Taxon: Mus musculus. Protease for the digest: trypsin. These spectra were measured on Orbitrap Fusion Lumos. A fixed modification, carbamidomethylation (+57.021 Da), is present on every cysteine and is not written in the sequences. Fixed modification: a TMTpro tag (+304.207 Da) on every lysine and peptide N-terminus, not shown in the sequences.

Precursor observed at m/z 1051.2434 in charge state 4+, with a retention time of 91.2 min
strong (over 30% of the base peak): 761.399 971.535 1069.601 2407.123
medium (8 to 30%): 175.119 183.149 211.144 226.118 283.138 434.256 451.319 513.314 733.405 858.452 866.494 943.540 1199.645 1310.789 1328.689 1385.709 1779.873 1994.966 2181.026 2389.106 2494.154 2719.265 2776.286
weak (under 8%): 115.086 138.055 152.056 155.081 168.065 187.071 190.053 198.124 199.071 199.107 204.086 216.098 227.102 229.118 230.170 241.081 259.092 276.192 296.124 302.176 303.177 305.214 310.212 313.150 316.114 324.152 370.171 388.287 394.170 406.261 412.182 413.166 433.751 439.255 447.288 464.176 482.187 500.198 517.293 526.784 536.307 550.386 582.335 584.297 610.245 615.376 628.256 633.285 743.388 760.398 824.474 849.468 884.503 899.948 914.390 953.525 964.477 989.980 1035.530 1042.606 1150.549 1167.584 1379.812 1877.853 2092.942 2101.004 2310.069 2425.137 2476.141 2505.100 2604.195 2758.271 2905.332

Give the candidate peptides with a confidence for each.
ETPEPLVEEGPQSPEGESQPWLTDDADQRS[+79.9663]PLQR (confident, 99%)

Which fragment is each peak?
y1 +R (175.119), y2 +Q (303.177), y4 +PL (513.314), y7 +QRS[+79.9663] (964.477), y10(2+) +DAD (633.285), y15 (1877.853), y17 +SQ (2092.942), y21 (2505.100), b1 +E (434.256), b4 +TPE (761.399), b5 +P (858.452), b6 +L (971.535), b8 +VE (1199.645), b9 +E (1328.689), b10 +G (1385.709), y5-H3PO4 (582.335), y7-H3PO4 (866.494), y7-H3PO4(2+) (433.751), y9-H3PO4(2+) (526.784), y10-H3PO4 (1167.584), y10-H3PO4(2+) (584.297), y15-H3PO4 (1779.873), y17-H3PO4 (1994.966), y19-H3PO4 (2181.026), y20-H3PO4 (2310.069), y21-H3PO4 (2407.123), y22-H3PO4 (2494.154), y24-H3PO4 (2719.265), y25-H3PO4 (2776.286), y26-H3PO4 (2905.332), b2-H2O (517.293), b4-H2O (743.388), b6-H2O (953.525), a1 (406.261), a4 (733.405), a6 (943.540), int GP (155.081), int PL-CO (183.149), int EG (187.071), int PQ-CO (198.124), int TP (199.107), int PL (211.144), int QS (216.098), int PQ (226.118), int PE (227.102), int VE (229.118), int EE-H2O (241.081), int EE (259.092), int GPQ (283.138), int PLV (310.212), int PQS (313.150), int EEG (316.114), int PEP (324.152), int GPQS (370.171), int EGPQ (412.182), int EEGP (413.166), int EPLV (439.255), int PEGES (500.198), int PEPLV (536.307), int PEGESQ (628.256), whole tag (305.214)

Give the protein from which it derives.
Capping protein-inhibiting regulator of actin dynamics (Cracd, Q5PR69), residues 481 to 514.

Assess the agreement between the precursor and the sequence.
m/z calculated: 1051.2435. Resulting error: -0.1 ppm.

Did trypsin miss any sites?
Cleavage was missed after R29, for a total of 1.

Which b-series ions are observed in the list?
b1, b4, b5, b6, b8, b9 and b10.